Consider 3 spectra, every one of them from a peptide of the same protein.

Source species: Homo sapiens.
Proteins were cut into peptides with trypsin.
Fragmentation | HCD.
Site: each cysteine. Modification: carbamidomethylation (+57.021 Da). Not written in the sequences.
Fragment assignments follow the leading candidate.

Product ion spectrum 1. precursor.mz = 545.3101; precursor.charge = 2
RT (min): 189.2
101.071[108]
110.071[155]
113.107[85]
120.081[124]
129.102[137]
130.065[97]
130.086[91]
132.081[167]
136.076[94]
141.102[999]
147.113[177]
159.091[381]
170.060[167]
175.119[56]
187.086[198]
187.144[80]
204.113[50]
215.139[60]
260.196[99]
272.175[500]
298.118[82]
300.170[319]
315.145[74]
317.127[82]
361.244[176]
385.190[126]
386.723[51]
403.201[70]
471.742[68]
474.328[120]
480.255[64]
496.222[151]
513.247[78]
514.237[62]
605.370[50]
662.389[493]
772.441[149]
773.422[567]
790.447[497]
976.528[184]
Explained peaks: y7-NH3 at 773.422, a2 at 272.175, y7 at 790.447, y6 at 662.389, immonium W at 159.091, b2 at 300.170, y8 at 976.528, y1 at 147.113, y3 at 361.244, y7-H2O at 772.441, y1-H2O at 129.102, y4 at 474.328, immonium Q at 101.071, y2 at 260.196, y1-NH3 at 130.086, QGM internal at 317.127, LT-CO internal at 187.144, WQ internal at 315.145, GMLT internal at 403.201, y8-NH3²⁺ at 480.255, LT internal at 215.139, y7-H2O²⁺ at 386.723, y5 at 605.370
Peptide: IWQGMLTIK
Confidence: 99%

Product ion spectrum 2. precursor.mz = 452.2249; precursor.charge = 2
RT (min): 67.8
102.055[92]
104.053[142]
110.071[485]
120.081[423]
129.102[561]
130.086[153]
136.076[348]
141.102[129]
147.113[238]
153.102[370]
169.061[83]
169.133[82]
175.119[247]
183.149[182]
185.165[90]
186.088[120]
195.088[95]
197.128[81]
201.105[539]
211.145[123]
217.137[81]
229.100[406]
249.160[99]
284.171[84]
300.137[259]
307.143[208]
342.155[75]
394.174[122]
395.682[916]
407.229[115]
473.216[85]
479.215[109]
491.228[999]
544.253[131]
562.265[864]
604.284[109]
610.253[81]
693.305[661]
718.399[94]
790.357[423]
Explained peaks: y4 at 491.228, y7²⁺ at 395.682, y5 at 562.265, y6 at 693.305, y1-H2O at 129.102, PM-CO internal at 201.105, y7 at 790.357, PM internal at 229.100, PMA internal at 300.137, y1 at 147.113, y2 at 307.143, a2 at 183.149, y1-NH3 at 130.086, immonium M at 104.053, y5-H2O at 544.253, b2 at 211.145, y3 at 394.174, y4-H2O at 473.216
Peptide: IPMAPSCK
Confidence: 99%

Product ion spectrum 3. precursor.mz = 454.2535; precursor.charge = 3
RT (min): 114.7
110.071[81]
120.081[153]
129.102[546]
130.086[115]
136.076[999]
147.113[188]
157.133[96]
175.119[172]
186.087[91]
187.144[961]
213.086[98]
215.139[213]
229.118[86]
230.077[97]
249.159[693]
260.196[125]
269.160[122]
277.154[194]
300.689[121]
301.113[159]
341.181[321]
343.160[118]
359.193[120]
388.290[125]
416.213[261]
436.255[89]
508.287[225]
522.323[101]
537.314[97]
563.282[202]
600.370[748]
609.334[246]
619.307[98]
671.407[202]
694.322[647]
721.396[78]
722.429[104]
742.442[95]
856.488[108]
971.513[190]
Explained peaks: immonium Y at 136.076, y5 at 600.370, a2 at 249.159, y1-H2O at 129.102, PDK internal at 341.181, y6 at 671.407, b2 at 277.154, y9 at 971.513, y1 at 147.113, DNA internal at 301.113, y3 at 388.290, y2 at 260.196, y5²⁺ at 300.689, IDN internal at 343.160, y1-NH3 at 130.086, y8 at 856.488, PD internal at 213.086, b5 at 619.307, DN internal at 230.077, y7 at 742.442, NA internal at 186.087, ID internal at 229.118
Peptide: LYIDNAAPDKLK
Confidence: 99%

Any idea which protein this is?
Dynein axonemal heavy chain 8 (DNAH8, Q96JB1).